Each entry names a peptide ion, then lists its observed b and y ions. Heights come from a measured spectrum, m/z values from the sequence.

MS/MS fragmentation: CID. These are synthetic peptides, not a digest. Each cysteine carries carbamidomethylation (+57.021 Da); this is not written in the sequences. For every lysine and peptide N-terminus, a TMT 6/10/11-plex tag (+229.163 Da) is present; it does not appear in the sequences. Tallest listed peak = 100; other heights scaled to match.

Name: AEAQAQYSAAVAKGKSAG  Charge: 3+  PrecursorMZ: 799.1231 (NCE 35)
301.207 15 b1
430.250 39 b2
501.287 28 b3
503.326 19 y6++
538.845 30 y7++
588.379 31 y8++
591.366 13 y4
623.898 33 y9++
629.346 68 b4
648.388 78 y5
659.416 28 y10++
700.383 43 b5
702.932 41 y11++
784.464 39 y12++
828.441 68 b6
848.493 31 y13++
874.491 100 b13++
884.012 56 y14++
903.002 19 b14++
948.041 33 y15++
983.560 65 y16++
991.505 22 b7
1005.646 48 y6
1048.081 57 y17++
1076.683 74 y7
1078.537 20 b8
1081.630 6 b15++
1149.574 13 b9
1160.665 4 b17++
1175.751 28 y8
1220.611 24 b10
1246.788 22 y9
1317.825 9 y10
1319.679 17 b11
1390.716 7 b12
1404.858 11 y11
1567.921 6 y12

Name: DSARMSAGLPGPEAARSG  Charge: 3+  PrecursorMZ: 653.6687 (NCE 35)
319.172 2 y3
330.187 12 b4++
344.175 14 y7++
345.197 14 b1
372.685 2 y8++
390.210 4 y4
395.708 2 b5++
421.212 16 y9++
432.229 4 b2
439.224 4 b6++
461.247 42 y5
474.742 4 b7++
477.754 1 y10++
503.266 54 b3
559.795 56 b9++
585.299 3 y13++
590.289 20 y6
608.321 9 b10++
636.832 24 b11++
659.367 1 b4
685.358 3 b12++
687.342 22 y7
728.870 3 y15++
744.363 31 y8
749.880 43 b13++
764.388 4 y16++
785.398 14 b14++
790.408 2 b5
807.904 68 y17++
820.917 13 b15++
841.416 100 y9
877.440 2 b6
948.477 1 b7
954.500 3 y10
1005.498 10 b8
1011.522 7 y11
1082.559 4 y12
1118.583 26 b9
1169.591 3 y13
1272.657 1 b11
1300.631 4 y14

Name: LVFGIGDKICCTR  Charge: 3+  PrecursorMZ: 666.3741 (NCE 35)
343.254 16 b1
436.197 2 y3
442.323 13 b2
533.789 100 y6++
589.391 11 b3
591.302 6 y7++
596.228 14 y4
619.813 8 y8++
644.905 21 b8++
646.413 19 b4
676.355 4 y9++
701.447 15 b9++
704.866 14 y10++
709.312 4 y5
759.497 7 b5
778.400 28 y11++
781.462 12 b10++
816.518 5 b6
827.934 39 y12++
861.478 5 b11++
912.002 13 b12++
931.545 30 b7
1066.570 2 y6
1238.618 2 y8
1401.887 1 b9

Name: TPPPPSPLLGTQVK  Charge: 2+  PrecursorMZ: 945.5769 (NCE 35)
331.218 3 b1
376.276 2 y1
475.344 1 y2
683.419 24 y11++
731.945 9 y12++
761.472 3 y5
780.472 100 y13++
874.556 1 y6
1084.693 4 y8
1268.778 2 y10
1365.830 7 y11
1462.883 4 y12
1559.936 9 y13

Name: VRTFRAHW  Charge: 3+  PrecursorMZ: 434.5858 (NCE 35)
205.097 6 y1
243.174 5 b2++
329.239 1 b1
342.156 3 y2
358.685 1 y5++
367.232 100 b4++
409.209 3 y6++
413.193 2 y3
445.282 5 b5++
480.801 5 b6++
549.330 33 b7++
569.294 1 y4
716.363 1 y5
817.410 1 y6

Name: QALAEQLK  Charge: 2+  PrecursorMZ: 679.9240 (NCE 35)
358.229 61 b1
376.276 91 y1
429.266 63 b2
489.360 37 y2
542.350 73 b3
613.387 48 b4
617.418 57 y3
742.430 59 b5
746.461 48 y4
817.498 100 y5
870.488 49 b6
930.582 61 y6
983.572 55 b7
1001.619 100 y7